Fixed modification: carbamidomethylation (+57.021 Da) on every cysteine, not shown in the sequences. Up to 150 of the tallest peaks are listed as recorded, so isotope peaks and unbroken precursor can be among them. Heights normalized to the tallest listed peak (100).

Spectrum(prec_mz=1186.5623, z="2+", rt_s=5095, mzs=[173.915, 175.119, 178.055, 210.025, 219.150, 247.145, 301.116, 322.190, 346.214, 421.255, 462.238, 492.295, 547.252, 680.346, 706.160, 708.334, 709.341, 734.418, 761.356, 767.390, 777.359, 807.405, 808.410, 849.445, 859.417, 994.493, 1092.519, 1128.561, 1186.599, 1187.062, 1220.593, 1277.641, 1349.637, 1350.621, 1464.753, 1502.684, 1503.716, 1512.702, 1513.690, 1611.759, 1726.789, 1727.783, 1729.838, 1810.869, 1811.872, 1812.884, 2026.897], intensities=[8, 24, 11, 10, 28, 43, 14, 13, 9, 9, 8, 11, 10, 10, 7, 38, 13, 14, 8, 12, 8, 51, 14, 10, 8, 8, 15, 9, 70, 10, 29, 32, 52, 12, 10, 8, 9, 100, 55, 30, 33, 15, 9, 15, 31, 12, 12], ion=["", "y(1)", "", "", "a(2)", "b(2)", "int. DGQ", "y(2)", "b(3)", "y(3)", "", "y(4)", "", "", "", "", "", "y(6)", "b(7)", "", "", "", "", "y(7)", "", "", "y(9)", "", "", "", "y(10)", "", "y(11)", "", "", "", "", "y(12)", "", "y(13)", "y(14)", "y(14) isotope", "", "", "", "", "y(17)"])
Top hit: VFVDGQDVYEQNEDELAVFR
Posterior probability: 99%
Mods: none; Chemical formula: C105H154N26O37; Monoisotopic mass: 2371.0968 Da; Matched intensity: 49%; Bonds covered: 14 of 19; Measured neutral mass: 2371.110 Da

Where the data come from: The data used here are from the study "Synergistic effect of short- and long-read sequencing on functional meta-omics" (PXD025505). The digestion used trypsin. Spectra from Q Exactive HF.